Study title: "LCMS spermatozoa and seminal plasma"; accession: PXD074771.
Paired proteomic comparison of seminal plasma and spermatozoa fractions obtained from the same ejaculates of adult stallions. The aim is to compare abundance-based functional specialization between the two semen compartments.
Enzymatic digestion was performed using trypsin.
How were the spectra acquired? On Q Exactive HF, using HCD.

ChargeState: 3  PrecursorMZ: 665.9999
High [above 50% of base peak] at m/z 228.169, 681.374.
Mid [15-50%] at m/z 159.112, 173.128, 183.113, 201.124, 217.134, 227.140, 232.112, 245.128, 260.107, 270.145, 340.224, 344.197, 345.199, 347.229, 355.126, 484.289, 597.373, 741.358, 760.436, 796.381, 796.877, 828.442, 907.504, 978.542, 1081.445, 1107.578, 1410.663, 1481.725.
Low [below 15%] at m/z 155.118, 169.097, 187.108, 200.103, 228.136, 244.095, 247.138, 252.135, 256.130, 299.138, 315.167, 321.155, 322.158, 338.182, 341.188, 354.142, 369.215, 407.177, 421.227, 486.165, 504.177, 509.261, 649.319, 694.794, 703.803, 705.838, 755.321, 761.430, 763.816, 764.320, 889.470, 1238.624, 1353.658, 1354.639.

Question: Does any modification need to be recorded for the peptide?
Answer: No modification to report.

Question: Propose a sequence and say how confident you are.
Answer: LSSVQAGDMEAFYLHSLK
Est. probability: 99%

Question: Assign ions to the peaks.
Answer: 159.112 -> internal SV-CO, 169.097 -> internal SV-H2O, 173.128 -> a2, 183.113 -> b2-H2O, 187.108 -> internal SV, 200.103 -> internal QA, 201.124 -> b2, 228.136 -> internal VQ, 244.095 -> internal AGD, 270.145 -> b3-H2O, 315.167 -> internal SVQ, 338.182 -> internal LHS, 347.229 -> y3, 369.215 -> b4-H2O, 484.289 -> y4, 597.373 -> y5, 705.838 -> y12^2, 741.358 -> y13^2, 760.436 -> y6, 796.381 -> y14-H2O^2, 796.877 -> y14-NH3^2, 907.504 -> y7, 978.542 -> y8, 1107.578 -> y9, 1238.624 -> y10, 1353.658 -> y11, 1410.663 -> y12, 1481.725 -> y13

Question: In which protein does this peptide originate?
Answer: Transcobalamin-2 (TCN2, A0A9L0TR27), residues 270 to 287.